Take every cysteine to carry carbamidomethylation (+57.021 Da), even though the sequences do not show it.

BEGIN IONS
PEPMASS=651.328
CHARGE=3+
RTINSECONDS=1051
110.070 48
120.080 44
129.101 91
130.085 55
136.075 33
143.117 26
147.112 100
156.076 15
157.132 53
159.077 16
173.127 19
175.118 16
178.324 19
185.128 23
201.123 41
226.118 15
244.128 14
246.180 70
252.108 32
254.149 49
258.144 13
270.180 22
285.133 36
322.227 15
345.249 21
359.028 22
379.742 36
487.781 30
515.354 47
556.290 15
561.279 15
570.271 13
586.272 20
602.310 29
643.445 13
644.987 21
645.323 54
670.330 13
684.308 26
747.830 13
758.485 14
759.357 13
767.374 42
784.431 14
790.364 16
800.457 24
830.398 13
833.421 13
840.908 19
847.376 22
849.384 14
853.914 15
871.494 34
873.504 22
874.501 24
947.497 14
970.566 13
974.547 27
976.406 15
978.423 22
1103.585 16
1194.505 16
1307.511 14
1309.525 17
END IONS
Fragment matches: none made
Possible identities: none found

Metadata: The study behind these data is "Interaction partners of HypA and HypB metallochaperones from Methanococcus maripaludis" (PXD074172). The sample derives from Methanococcus maripaludis. Strep-tagged bait proteins purified on Strep-Tactin resin; bait-containing fractions combined and processed (some as gel bands); LC-MS/MS on Orbitrap Fusion Lumos. The sample: material: Strep-Tactin affinity-purified protein complexes. The enzyme used for digestion was trypsin. Source instrument: Orbitrap Fusion Lumos.